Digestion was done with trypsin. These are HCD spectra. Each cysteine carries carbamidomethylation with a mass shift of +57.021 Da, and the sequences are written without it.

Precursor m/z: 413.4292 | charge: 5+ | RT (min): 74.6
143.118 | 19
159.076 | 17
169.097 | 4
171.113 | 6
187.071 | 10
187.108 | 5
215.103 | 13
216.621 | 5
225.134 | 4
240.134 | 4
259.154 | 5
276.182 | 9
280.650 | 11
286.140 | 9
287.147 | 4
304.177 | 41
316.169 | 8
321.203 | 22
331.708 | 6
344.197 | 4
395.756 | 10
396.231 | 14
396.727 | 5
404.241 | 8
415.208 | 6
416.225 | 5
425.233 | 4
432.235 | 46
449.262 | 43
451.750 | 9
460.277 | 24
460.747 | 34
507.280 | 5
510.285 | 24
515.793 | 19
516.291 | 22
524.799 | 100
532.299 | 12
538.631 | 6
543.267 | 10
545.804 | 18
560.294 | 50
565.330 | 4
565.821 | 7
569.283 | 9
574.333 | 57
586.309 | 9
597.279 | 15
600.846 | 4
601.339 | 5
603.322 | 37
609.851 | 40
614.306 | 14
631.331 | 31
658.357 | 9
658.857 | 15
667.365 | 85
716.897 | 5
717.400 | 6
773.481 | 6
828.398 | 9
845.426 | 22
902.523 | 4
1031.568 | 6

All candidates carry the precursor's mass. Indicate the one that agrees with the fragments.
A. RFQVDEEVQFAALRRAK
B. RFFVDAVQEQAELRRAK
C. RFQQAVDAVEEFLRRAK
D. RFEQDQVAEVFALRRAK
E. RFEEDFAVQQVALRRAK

RFQQAVDAVEEFLRRAK, candidate C. Ion matches (b and y): 4 for A, 2 for B, 15 for C, 2 for D and 2 for E.

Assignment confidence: very high
Annotated peaks: y6++ (395.756); y7++ (460.277); y8++ (524.799); y9++ (574.333); y10++ (609.851); y11++ (667.365); y12++ (716.897); b2 (304.177); b3 (432.235); b3++ (216.621); b4 (560.294); b4++ (280.650); b5 (631.331); b5++ (316.169); b7 (845.426); y6-NH3 (773.481); y7-NH3 (902.523); y8-NH3 (1031.568); y8-H2O++ (515.793); y8-NH3++ (516.291); y9-H2O++ (565.330); y9-NH3++ (565.821); y10-H2O++ (600.846); y10-NH3++ (601.339); y11-H2O++ (658.357); y11-NH3++ (658.857); b2-NH3 (287.147); b3-NH3 (415.208); b4-NH3 (543.267); b5-NH3 (614.306); b7-NH3 (828.398); a2 (276.182); a3 (404.241); a4 (532.299); internal-AV-CO (143.118); internal-DA-CO (159.076); internal-AV (171.113); internal-DA (187.071); internal-VD-CO (187.108); internal-VD (215.103); internal-AVD (286.140); y12++ isotope (717.400)